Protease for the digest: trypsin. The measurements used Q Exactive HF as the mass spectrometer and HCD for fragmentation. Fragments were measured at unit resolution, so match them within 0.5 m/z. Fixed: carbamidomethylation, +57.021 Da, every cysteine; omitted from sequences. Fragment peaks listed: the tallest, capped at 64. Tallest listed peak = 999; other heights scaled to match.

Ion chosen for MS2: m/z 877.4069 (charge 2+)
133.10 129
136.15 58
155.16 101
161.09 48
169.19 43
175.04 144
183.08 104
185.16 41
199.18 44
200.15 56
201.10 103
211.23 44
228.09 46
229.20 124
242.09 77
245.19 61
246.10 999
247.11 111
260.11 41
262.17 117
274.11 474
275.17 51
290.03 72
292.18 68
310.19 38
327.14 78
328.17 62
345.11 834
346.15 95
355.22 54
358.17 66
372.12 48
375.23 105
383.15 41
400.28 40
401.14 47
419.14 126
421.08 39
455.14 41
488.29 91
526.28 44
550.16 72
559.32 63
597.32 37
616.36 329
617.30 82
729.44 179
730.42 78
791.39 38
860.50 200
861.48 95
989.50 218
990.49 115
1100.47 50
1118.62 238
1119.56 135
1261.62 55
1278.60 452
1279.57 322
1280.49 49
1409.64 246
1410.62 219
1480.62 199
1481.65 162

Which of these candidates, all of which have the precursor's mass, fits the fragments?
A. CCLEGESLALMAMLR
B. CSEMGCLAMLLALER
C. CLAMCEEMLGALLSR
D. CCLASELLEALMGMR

The answer is C. Matching b and y ions: 2 for A, 2 for B, 15 for C and 1 for D.

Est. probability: 0.99
Matched peaks: 175.04 -> y_1 +R, 262.17 -> y_2 +S, 375.23 -> y_3 +L, 488.29 -> y_4 +L, 559.32 -> y_5 +A, 616.36 -> y_6 +G, 729.44 -> y_7 +L, 860.50 -> y_8 +M, 989.50 -> y_9 +E, 1118.62 -> y_10 +E, 1278.60 -> y_11 +C, 1409.64 -> y_12 +M, 1480.62 -> y_13 +A, 274.11 -> b_2 +CL, 345.11 -> b_3 +A, 245.19 -> y_2-NH3, 358.17 -> y_3-NH3, 1100.47 -> y_10-H2O, 1261.62 -> y_11-NH3, 327.14 -> b_3-H2O, 133.10 -> a_1, 246.10 -> a_2, 617.30 -> y_6 isotope, 730.42 -> y_7 isotope, 861.48 -> y_8 isotope, 990.49 -> y_9 isotope, 1119.56 -> y_10 isotope, 1279.57 -> y_11 isotope, 1410.62 -> y_12 isotope, 1481.65 -> y_13 isotope